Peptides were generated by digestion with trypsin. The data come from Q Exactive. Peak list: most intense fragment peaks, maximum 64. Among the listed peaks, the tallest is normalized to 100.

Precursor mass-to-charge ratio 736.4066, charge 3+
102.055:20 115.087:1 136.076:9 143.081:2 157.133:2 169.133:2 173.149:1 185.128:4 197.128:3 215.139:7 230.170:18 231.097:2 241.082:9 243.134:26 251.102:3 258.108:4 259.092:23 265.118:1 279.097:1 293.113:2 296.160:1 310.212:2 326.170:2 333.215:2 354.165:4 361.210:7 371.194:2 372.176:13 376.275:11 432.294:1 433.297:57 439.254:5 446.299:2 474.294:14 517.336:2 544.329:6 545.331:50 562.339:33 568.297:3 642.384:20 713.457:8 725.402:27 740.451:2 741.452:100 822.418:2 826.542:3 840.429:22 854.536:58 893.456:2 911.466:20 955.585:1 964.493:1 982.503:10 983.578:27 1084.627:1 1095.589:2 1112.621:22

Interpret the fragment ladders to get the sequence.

Precursor at m/z 736.4066 and 3+, hence neutral mass 2206.198 Da.

The y ions, taken from the C-terminus, build up from water plus a proton (19.018):
y1 376.275: +357.257 = K(+229.16)
y2 433.297: +57.022 = G
y3 562.339: +129.042 = E
y4 725.402: +163.063 = Y
y5 840.429: +115.027 = D
y6 911.466: +71.037 = A
y7 982.503: +71.037 = A
y8 1095.589: +113.086 = L/I
End of the y ladder to MH+: 1111.62 = residues not identified by this step

b ions read from the N-terminal end; the starting point is a proton (1.007):
b1 361.210: +360.203 = M with the terminal +229.16
b2 474.294: +113.084 = L/I
b3 545.331: +71.037 = A
b4 642.384: +97.053 = P
b5 741.452: +99.068 = V
b6 854.536: +113.084 = L/I
b7 983.578: +129.042 = E
b8 1112.621: +129.043 = E

The match is [TMT6plex]-MIAPVLEELAADYEGK[TMT6plex] (calculated mass 2206.196 Da). Caveat: nothing in these steps tells L from I.

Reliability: 0.99
Peak labels: 741.452 b5; 854.536 b6; 433.297 y2; 545.331 b3; 562.339 y3; 983.578 b7; 725.402 y4; 243.134 LE internal; 259.092 EE internal; 840.429 y5; 1112.621 b8; 642.384 b4; 911.466 y6; 102.055 immonium E; 230.170 tag ion; 474.294 b2; 372.176 LEE internal; 376.275 y1; 982.503 y7; 136.076 immonium Y; 241.082 EE-H2O internal; 713.457 a5; 361.210 b1; 215.139 LE-CO internal; 544.329 y3-H2O; 439.254 PVLE internal; 354.165 LEE-H2O internal; 185.128 IA internal; 258.108 AAD internal; 251.102 DY-CO internal; 568.297 PVLEE internal; 197.128 PV internal; 826.542 a6; 231.097 EE-CO internal; 446.299 a2; 1095.589 y8; 893.456 y6-H2O; 293.113 YE internal; 822.418 y5-H2O; 143.081 AA internal; 333.215 a1; 310.212 PVL internal; 157.133 IA-CO internal; 517.336 a3; 169.133 PV-CO internal; 371.194 LAAD internal; 1084.627 a8; 964.493 y7-H2O; 265.118 YE-CO internal; 955.585 a7; 279.097 DY internal; 115.087 AA-CO internal